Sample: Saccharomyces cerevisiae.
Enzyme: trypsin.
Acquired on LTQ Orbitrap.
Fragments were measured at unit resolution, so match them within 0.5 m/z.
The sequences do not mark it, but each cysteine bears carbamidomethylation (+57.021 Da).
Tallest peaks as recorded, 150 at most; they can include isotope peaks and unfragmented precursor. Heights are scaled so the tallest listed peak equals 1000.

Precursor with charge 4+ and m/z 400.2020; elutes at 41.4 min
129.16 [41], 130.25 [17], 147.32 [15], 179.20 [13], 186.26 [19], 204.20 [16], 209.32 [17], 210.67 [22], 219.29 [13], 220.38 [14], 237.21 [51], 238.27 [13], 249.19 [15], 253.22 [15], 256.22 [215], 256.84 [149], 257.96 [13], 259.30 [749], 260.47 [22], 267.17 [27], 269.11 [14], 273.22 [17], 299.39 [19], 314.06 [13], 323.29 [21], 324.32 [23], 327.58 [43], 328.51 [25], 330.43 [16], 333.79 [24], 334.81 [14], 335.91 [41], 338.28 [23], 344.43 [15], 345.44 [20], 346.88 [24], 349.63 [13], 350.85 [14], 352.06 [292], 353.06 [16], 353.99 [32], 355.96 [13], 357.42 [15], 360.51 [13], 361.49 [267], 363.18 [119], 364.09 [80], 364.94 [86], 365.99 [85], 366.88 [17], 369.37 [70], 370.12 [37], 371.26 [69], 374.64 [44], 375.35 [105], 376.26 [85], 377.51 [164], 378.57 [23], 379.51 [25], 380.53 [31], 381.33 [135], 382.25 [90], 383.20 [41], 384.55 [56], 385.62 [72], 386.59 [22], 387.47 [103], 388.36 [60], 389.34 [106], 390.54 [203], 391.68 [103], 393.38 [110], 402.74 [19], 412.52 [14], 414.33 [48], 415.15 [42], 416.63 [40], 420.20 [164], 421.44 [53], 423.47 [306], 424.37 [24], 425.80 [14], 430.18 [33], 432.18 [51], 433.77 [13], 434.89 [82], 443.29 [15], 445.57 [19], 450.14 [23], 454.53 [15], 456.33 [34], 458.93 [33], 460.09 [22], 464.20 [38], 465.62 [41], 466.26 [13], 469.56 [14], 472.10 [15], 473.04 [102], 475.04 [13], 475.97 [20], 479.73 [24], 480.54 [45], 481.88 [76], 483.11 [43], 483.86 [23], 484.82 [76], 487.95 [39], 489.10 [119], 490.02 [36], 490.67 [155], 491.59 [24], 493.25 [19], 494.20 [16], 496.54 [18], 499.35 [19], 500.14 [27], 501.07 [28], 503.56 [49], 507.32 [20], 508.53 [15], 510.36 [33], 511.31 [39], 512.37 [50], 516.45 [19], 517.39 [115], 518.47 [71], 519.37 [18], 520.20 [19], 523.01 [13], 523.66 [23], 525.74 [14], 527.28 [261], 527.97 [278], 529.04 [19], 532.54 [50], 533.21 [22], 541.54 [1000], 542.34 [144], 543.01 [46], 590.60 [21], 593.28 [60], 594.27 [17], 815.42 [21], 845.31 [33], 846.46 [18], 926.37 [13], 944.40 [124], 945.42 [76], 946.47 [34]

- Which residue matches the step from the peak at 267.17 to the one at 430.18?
  That is a gap of 163.01, so it matches tyrosine (Y) (residue mass 163.06).

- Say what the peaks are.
  259.30 → y5^2
267.17 → b2
323.29 → y3
361.49 → b8^3
377.51 → y7^2
390.54 → y10^3
420.20 → y4
423.47 → b6^2
430.18 → b3
434.89 → y8^2
473.04 → b7^2
517.39 → y5
541.54 → b8^2
593.28 → b4
594.27 → b4 13C
845.31 → b6
846.46 → b6 13C
944.40 → b7
945.42 → b7 13C

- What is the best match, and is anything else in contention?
  HEYYHDVHPPLGK[+6.0201]
P(correct): 99%

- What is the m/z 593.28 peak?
  Ion: b4. m/z: 593.28. Corresponds to the first 4 residues (HEYY), charge 1+.

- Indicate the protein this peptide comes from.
  Dolichyl-phosphate-mannose--protein mannosyltransferase 6 (PMT6, P42934), residues 107 to 119.